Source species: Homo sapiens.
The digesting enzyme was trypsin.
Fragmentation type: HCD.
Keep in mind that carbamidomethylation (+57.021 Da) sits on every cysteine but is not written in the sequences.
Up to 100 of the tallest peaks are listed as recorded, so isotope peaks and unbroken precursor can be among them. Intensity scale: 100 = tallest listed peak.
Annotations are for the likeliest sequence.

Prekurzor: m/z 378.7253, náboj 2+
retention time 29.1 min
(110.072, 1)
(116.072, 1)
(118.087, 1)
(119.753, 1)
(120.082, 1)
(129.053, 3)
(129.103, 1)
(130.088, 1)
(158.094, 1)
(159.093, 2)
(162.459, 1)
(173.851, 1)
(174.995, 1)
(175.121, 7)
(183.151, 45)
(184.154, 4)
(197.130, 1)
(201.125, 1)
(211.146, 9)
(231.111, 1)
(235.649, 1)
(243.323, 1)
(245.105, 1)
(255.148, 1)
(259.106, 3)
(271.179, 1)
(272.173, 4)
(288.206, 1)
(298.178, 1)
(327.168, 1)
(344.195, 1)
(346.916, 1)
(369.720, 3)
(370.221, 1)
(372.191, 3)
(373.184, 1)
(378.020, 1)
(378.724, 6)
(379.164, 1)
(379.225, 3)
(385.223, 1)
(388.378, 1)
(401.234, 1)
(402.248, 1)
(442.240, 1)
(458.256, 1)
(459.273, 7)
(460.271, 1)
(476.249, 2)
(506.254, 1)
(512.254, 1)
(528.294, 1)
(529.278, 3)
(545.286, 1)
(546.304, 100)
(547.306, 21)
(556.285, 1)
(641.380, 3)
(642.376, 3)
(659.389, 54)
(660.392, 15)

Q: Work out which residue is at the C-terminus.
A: Arginine [R].

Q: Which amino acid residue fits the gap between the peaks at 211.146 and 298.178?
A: Measured gap 87.032 versus residue mass 87.032: a match to serine (S).

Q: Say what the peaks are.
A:
158.094,y1-NH3
175.121,y1
183.151,a2
184.154,a2 isotope
201.125,LS internal
211.146,b2
259.106,SGN internal
271.179,y2-NH3
288.206,y2
298.178,b3
369.720,parent-H2O++
370.221,parent-H2O++ isotope
372.191,LSGN internal
378.724,parent++
379.225,parent++ isotope
385.223,y3-NH3
402.248,y3
442.240,y4-NH3
459.273,y4
528.294,y5-H2O
529.278,y5-NH3
546.304,y5
547.306,y5 isotope
641.380,y6-H2O
659.389,y6
660.392,y6 isotope

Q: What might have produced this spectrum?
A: PLSGNIR
Estimated confidence: confident, 99%